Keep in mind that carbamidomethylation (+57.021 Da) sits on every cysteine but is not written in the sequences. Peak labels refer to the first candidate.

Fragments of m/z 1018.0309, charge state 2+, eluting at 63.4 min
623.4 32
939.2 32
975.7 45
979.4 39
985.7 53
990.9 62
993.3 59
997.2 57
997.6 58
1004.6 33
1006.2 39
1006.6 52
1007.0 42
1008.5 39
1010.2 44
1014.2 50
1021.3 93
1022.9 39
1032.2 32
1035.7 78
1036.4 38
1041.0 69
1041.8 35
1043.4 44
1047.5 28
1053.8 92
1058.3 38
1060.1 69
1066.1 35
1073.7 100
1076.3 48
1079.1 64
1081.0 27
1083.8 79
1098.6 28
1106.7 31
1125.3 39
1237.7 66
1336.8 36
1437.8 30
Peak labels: y6 (623.4), b11-NH3 (1098.6), y11 (1106.7), y12 (1237.7), y13 (1336.8), y14 (1437.8)
Interpretation: LGIAENTVMDALALAFSGNK
Chance of being right: 0.90
Molecular formula: C89H147N23O29S
Error: +0.8 ppm
Share of listed intensity explained: 11%
Protein's organism: Nitrosopumilus maritimus
Observed mass: 2034.047 Da

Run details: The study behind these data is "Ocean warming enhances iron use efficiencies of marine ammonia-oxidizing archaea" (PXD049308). Origin (species): Nitrosopumilus maritimus SCM1. Sample details: strain: SCM1; material: whole cells; medium: trace metal clean medium with 1 mM ammonia. Protein digestion was performed with trypsin. Mass spectrometer used: Orbitrap Fusion. Fragment tolerance: 0.5 m/z.